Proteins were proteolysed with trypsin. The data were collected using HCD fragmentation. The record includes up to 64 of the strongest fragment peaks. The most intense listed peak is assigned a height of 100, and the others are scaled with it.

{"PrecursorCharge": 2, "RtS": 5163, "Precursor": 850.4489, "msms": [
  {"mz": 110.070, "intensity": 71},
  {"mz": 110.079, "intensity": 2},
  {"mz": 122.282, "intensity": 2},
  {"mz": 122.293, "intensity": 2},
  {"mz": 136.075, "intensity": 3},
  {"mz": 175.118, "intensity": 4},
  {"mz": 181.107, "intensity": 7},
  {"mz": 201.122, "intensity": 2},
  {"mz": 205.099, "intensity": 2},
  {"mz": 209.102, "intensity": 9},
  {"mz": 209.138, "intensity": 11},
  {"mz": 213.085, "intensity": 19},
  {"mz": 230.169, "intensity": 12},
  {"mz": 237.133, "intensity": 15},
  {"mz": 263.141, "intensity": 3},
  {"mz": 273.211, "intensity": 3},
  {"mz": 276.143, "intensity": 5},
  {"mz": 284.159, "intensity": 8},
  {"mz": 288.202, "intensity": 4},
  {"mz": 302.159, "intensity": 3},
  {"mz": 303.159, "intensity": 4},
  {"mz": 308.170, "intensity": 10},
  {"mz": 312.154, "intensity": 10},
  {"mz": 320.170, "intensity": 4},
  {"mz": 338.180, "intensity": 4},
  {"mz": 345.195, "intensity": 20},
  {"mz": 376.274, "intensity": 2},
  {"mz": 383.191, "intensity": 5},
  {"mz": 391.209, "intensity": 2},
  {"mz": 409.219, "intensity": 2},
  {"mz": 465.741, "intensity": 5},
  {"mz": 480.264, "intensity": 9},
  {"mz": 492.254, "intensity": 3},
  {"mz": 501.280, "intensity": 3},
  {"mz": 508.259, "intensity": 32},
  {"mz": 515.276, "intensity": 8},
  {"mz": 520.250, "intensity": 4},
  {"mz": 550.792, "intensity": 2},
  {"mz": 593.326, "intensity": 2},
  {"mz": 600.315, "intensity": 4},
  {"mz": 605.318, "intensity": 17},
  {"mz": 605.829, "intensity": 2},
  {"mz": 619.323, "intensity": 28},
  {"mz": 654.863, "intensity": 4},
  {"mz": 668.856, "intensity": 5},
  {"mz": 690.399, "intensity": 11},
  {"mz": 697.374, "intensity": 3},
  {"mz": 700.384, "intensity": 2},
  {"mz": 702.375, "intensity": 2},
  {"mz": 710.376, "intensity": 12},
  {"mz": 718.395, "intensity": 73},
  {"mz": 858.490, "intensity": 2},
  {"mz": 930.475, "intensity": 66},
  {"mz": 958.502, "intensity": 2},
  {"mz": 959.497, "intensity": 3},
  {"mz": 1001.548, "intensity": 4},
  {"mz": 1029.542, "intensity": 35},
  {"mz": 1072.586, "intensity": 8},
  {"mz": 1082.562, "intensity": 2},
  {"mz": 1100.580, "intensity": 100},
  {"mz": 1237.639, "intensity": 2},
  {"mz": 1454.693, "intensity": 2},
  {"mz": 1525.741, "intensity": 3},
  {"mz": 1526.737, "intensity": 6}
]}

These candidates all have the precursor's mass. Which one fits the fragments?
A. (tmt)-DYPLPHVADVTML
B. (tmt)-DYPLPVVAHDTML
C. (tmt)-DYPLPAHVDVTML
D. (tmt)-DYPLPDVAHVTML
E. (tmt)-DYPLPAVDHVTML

Result: D, (tmt)-DYPLPDVAHVTML.

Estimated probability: 0.99
Fragment assignments: 263.141 -> y2; 600.315 -> y5; 345.195 -> b1; 508.259 -> b2; 605.318 -> b3; 718.395 -> b4; 930.475 -> b6; 1029.542 -> b7; 1100.580 -> b8; 1237.639 -> b9; 619.323 -> b9++; 668.856 -> b10++; 700.384 -> b4-H2O; 1082.562 -> b8-H2O; 710.376 -> b11-H2O++; 480.264 -> a2; 690.399 -> a4; 1001.548 -> a7; 1072.586 -> a8; 181.107 -> internal AH-CO; 201.122 -> internal VT; 209.102 -> internal AH; 209.138 -> internal HV-CO; 213.085 -> internal PD; 237.133 -> internal HV; 308.170 -> internal VAH; 312.154 -> internal PDV; 320.170 -> internal HVT-H2O; 338.180 -> internal HVT; 383.191 -> internal PDVA; 409.219 -> internal AHVT; 520.250 -> internal PDVAH; 593.326 -> internal PLPDVA; 110.070 -> imm(H); 136.075 -> imm(Y); 230.169 -> cleaved tag